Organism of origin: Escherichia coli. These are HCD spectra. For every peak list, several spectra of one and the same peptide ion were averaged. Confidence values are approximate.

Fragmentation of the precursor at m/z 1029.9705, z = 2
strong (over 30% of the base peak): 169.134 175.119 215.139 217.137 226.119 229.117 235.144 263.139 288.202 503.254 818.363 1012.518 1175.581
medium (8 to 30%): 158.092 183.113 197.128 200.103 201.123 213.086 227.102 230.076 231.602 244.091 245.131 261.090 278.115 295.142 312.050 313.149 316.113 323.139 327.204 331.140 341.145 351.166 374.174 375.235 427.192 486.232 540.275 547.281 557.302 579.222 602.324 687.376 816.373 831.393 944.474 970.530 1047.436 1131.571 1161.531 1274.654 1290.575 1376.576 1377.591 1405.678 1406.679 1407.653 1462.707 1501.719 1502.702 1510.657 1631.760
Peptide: GN[Deamidated]GFGYGMVYPNNPQSVTR [99%]
Modified residues: deamidation on N2
Molecular formula: C90H131N25O29S
Intensity explained: 33%
Cleavages seen: 9 of 18
Protein's organism: Escherichia coli
Peak identities:
158.092 → y1-NH3
175.119 → y1
230.076 → b3
278.115 → int(GYG)
295.142 → int(PQS-H2O)
313.149 → int(PQS)
375.235 → y3
427.192 → int(NPQS)
579.222 → b6-H2O
687.376 → y6
1012.518 → y9
1047.436 → b10
1175.581 → y10
1274.654 → y11
1405.678 → y12
1406.679 → y12 13C
1462.707 → y13